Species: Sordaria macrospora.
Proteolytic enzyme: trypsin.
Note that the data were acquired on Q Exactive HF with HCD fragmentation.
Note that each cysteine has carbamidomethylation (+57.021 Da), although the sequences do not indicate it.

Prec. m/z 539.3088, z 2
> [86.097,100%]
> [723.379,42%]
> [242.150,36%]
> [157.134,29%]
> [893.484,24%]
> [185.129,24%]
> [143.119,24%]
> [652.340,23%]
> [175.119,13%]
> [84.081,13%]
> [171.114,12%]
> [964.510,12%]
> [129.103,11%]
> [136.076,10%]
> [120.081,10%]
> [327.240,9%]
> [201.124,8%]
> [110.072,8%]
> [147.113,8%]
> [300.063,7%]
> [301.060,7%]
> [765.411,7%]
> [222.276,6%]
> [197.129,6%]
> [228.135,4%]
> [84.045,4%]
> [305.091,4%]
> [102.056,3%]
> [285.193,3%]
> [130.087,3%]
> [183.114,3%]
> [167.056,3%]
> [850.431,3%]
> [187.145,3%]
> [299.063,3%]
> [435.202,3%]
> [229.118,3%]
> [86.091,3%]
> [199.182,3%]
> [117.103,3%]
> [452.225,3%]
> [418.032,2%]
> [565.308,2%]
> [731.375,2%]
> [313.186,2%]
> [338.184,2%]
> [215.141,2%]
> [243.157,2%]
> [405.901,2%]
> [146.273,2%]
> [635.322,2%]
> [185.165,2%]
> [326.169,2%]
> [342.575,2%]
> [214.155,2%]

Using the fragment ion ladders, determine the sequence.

The precursor m/z of 539.3088 at charge 2+ translates to a neutral mass of 1076.603 Da.

y ladder, read from the C-terminal end, beginning with water plus a proton (19.018):
y1 175.119: +156.101 = R
y2 338.184: +163.065 = Y
y3 452.225: +114.041 = N
y4 565.308: +113.083 = L/I
y5 652.340: +87.032 = S
y6 723.379: +71.039 = A
y8 893.484: +170.105 = a gap (could be A + V, or G + L/I, in either order)
y9 964.510: +71.026 = A
Gap from the last y ion to MH+: 113.10 = L/I

b ions, from the N-terminus, starting at a proton (1.007):
b2 185.129: +184.122 = a gap (could be A + L/I, in either order)
b3 242.150: +57.021 = G

From b 242.150, y 723.379 and the neutral mass: 113.09 = L/I

The matched peptide is LAGIASINYR, calculated mass 1076.598 Da. Telling L from I takes more than these masses.

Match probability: 99%
Peaks accounted for: 86.10 imm. L/I, 723.38 y6+, 242.15 b3+, 157.13 a2+, 893.48 y8+, 185.13 b2+, 143.12 GI-CO internal, 652.34 y5+, 175.12 y1+, 171.11 GI internal, 964.51 y9+, 136.08 imm. Y, 201.12 SI internal, 228.14 IN internal, 183.11 SI-H2O internal, 435.20 y3-NH3+, 452.23 y3+, 565.31 y4+, 313.19 AGIA internal, 338.18 y2+, 635.32 y5-NH3+, 214.16 a3+